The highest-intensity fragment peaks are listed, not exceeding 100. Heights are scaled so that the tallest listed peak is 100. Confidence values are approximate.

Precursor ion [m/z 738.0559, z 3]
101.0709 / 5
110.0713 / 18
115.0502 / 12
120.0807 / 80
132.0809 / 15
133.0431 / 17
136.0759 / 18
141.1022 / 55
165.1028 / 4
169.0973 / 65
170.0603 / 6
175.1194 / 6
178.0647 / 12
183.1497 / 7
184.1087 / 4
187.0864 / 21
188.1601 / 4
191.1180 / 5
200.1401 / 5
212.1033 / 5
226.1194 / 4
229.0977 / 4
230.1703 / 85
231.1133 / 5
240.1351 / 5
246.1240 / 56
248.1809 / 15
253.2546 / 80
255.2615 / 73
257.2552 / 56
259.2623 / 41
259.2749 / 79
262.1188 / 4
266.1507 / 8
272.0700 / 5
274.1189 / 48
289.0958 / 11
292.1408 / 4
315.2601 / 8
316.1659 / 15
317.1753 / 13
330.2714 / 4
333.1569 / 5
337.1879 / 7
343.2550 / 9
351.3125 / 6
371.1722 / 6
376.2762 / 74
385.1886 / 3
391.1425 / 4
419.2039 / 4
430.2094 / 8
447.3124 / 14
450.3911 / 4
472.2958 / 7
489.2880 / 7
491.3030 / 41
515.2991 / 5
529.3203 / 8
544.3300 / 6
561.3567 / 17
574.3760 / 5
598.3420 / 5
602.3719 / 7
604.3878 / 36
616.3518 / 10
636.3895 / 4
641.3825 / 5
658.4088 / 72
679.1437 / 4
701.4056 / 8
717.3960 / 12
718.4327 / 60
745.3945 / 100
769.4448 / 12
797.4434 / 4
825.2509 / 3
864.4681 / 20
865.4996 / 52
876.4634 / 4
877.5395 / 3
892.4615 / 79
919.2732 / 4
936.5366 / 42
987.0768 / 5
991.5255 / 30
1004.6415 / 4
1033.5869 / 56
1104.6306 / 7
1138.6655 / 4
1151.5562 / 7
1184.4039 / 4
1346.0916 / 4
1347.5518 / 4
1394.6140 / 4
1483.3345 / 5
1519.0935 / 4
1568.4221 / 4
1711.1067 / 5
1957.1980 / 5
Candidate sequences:
1. (+229.16)-IEGSEFVC(+57.02)QFQPNAK(+229.16), probability 99%
Mods: a TMT 6/10/11-plex tag on the N-terminus, carbamidomethylation on C8 and a TMT 6/10/11-plex tag on K15 | Formula: C93[13C]8H156N22[15N]2O29S | Bonds covered: 12 of 14 | From protein: ATP-dependent RNA helicase DOB1 (MGAL_10B048401, A0A8B6BZH3) | Precursor neutral mass: 2211.146 Da
Interpreted peaks: imm. Q = 101.0709, imm. F = 120.0807, imm. C(cam) = 133.0431, intact tag = 230.1703, a1 = 315.2601, b1 = 343.2550, y1 = 376.2762, y2 = 447.3124, b2 = 472.2958, b3 = 529.3203, y3-17 = 544.3300, y3 = 561.3567, b4-18 = 598.3420, b4 = 616.3518, y4-17 = 641.3825, y4 = 658.4088, a5 = 717.3960, b5 = 745.3945, y5-17 = 769.4448, a6 = 864.4681, b6 = 892.4615, b7 = 991.5255, b8 = 1151.5562

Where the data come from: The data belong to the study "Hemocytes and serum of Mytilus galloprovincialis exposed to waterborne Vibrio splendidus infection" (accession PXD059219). This sample is of Mytilus galloprovincialis origin. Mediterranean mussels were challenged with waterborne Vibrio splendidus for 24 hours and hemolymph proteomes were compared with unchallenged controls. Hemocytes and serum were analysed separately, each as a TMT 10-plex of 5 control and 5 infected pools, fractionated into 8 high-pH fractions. Sample conditions: run type: fraction series; material: hemocytes; tmt mix: 5 control and 5 Vibrio splendidus infected pools; fraction: high pH fraction 6. Proteins were subjected to digestion with trypsin. The measurements were made on LTQ Orbitrap Elite.